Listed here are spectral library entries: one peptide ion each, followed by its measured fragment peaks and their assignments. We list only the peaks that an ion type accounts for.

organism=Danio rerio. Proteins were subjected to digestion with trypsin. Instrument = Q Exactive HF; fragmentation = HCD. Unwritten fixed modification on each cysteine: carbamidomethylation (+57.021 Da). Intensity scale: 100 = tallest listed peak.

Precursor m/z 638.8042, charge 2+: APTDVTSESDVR
(141.10) 34 "a2";
(158.09) 4 "y1-17";
(169.10) 29 "b2";
(171.11) 10 "int. PT-28";
(173.13) 5 "int. VT-28";
(175.12) 22 "y1";
(199.11) 9 "int. PT";
(201.13) 5 "int. VT";
(217.08) 6 "int. TD";
(242.15) 6 "a3";
(270.15) 9 "b3";
(274.19) 77 "y2";
(296.13) 5 "int. PTD-18";
(314.14) 21 "int. PTD";
(385.17) 24 "b4";
(413.21) 18 "int. PTDV";
(456.24) 21 "a5";
(476.26) 11 "y4";
(484.24) 14 "b5";
(603.29) 28 "y11^2";
(605.30) 9 "y5";
(629.81) 11 "precursor-18^2";
(692.32) 44 "y6";
(775.36) 5 "y7-18";
(793.37) 100 "y7";
(892.44) 31 "y8";
(1007.46) 40 "y9";
(1108.51) 63 "y10"
Probability correct: 0.99